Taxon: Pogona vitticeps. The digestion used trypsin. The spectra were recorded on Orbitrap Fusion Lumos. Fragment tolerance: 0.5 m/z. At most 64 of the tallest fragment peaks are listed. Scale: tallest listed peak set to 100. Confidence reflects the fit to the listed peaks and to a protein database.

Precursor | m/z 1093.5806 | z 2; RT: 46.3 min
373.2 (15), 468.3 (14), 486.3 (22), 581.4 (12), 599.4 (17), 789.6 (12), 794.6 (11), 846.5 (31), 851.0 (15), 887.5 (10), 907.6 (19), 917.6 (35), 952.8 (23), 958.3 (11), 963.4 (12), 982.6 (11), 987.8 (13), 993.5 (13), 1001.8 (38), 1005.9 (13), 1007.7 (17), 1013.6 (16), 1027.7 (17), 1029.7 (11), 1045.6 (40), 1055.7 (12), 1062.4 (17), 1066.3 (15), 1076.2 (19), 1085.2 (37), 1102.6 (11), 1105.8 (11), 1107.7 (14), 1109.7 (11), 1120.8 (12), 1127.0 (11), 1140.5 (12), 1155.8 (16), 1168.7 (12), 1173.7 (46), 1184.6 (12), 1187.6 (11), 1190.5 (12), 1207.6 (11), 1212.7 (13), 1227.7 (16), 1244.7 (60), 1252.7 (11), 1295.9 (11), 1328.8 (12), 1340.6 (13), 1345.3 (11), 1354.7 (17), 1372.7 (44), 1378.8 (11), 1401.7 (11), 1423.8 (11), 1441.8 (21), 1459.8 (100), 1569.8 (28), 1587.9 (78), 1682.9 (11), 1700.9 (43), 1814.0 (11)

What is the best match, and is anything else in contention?
TAAELLQSQAQQAGGSQTLKR
Chance of being right: 0.99

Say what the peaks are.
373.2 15 b(4)
468.3 14 b(5)-H2O
486.3 22 b(5)
581.4 12 b(6)-H2O
599.4 17 b(6)
789.6 12 y(7)
794.6 11 y(15) 2+
846.5 31 y(8)
851.0 15 y(16) 2+
887.5 10 n/a
907.6 19 y(17) 2+
917.6 35 y(9)
952.8 23 n/a
958.3 11 n/a
963.4 12 n/a
982.6 11 n/a
987.8 13 n/a
993.5 13 n/a
1001.8 38 n/a
1005.9 13 n/a
1007.7 17 y(19) 2+
1013.6 16 b(10)
1027.7 17 n/a
1029.7 11 n/a
1045.6 40 y(10)
1055.7 12 n/a
1062.4 17 n/a
1066.3 15 n/a
1076.2 19 n/a
1085.2 37 n/a
1102.6 11 n/a
1105.8 11 n/a
1107.7 14 n/a
1109.7 11 n/a
1120.8 12 n/a
1127.0 11 n/a
1140.5 12 n/a
1155.8 16 n/a
1168.7 12 n/a
1173.7 46 y(11)
1184.6 12 n/a
1187.6 11 n/a
1190.5 12 n/a
1207.6 11 n/a
1212.7 13 n/a
1227.7 16 y(12)-NH3
1244.7 60 y(12)
1252.7 11 b(12)-NH3
1295.9 11 n/a
1328.8 12 n/a
1340.6 13 b(13)
1345.3 11 n/a
1354.7 17 y(13)-H2O
1372.7 44 y(13)
1378.8 11 n/a
1401.7 11 n/a
1423.8 11 n/a
1441.8 21 y(14)-H2O
1459.8 100 y(14)
1569.8 28 y(15)-H2O
1587.9 78 y(15)
1682.9 11 y(16)-H2O
1700.9 43 y(16)
1814.0 11 y(17)

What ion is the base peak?
That's y(14) at m/z 1459.8, in other words the last 14 residues (SQAQQAGGSQTLKR), charge 1+.

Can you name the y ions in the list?
y7, y8, y9, y10, y11, y12, y13, y14, y15, y16, y17 and y19.

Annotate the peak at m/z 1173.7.
m/z 1173.7 represents y(11), namely the last 11 residues (QQAGGSQTLKR), charge 1+.